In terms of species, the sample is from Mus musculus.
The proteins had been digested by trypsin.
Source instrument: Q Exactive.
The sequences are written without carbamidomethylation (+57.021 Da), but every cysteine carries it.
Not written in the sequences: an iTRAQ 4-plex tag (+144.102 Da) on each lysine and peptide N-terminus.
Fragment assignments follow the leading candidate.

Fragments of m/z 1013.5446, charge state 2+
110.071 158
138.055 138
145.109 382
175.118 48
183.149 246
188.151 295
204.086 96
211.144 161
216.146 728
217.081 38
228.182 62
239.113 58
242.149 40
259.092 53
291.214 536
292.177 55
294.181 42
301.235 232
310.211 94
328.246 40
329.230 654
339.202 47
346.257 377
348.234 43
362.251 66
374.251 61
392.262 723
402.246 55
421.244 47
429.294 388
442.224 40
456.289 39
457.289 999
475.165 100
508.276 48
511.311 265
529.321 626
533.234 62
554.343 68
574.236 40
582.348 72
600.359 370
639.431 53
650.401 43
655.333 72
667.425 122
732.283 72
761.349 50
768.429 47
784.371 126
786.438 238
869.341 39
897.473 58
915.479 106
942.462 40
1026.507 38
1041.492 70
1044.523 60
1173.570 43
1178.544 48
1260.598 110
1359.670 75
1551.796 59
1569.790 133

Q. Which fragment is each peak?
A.
ion	m/z
y1+	291.21
y2+	392.26
y3+	529.32
y4+	600.36
y5+	786.44
y6+	915.48
y7+	1044.52
y8+	1173.57
y9+	1260.60
y10+	1359.67
y12+	1569.79
b1+	216.15
b2+	329.23
b3+	457.29
b4+	554.34
b5+	667.43
y2-H2O+	374.25
y3-H2O+	511.31
y4-H2O+	582.35
y5-H2O+	768.43
y6-H2O+	897.47
y7-H2O+	1026.51
y12-H2O+	1551.80
b5-NH3+	650.40
a1+	188.15
a2+	301.24
a3+	429.29
a5+	639.43
int. PI-CO	183.15
int. PI	211.14
int. SE	217.08
int. HT	239.11
int. LQ	242.15
int. EE	259.09
int. PIV	310.21
int. LQP	339.20
int. SEEE	475.17
int. PIVSEE	655.33
imm H	110.07
tag ion	145.11

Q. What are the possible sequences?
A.
* ALQPIVSEEEWAHTK (99%)

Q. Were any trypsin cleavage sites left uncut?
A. Zero.

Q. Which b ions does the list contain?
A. b1, b2, b3, b4 and b5.

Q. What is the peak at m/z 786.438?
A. The annotation at m/z 786.438 is y5+, which stands for the last 5 residues (WAHTK), charge 1+.